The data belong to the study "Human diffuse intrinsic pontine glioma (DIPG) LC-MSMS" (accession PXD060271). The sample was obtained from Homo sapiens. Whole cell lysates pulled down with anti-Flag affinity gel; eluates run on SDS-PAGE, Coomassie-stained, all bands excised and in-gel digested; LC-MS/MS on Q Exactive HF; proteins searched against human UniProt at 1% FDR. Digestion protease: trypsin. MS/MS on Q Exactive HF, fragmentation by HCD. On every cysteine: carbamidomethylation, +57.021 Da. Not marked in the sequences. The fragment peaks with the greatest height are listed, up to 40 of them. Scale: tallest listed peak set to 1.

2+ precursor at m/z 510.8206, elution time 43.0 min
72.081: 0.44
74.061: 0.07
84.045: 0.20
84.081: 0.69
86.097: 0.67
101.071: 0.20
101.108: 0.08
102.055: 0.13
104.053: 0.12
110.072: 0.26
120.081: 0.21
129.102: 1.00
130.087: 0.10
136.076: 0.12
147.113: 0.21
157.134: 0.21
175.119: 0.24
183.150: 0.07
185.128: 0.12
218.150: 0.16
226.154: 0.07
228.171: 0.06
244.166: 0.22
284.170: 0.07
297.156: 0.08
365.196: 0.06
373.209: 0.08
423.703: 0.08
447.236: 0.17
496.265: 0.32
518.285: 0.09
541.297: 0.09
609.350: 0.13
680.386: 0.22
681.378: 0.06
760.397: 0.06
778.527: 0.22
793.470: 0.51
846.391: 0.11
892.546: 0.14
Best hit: KVLALPSHR
Confidence: very high, 99%
PTMs: none
Chemical formula: C46H81N15O11
Error: +2.6 ppm
Share of listed intensity explained: 46%
Bond coverage: 6 of 8
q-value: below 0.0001
Protein match: RNA-binding protein 28 (RBM28, Q9NW13)
Measured neutral mass: 1019.627 Da
Marked peaks: 72.081 immonium V; 84.081 immonium K-17; 86.097 immonium L/I; 101.108 a1; 110.072 immonium H; 175.119 y1; 228.171 b2; 496.265 y4; 609.350 y5; 680.386 y6; 793.470 y7; 892.546 y8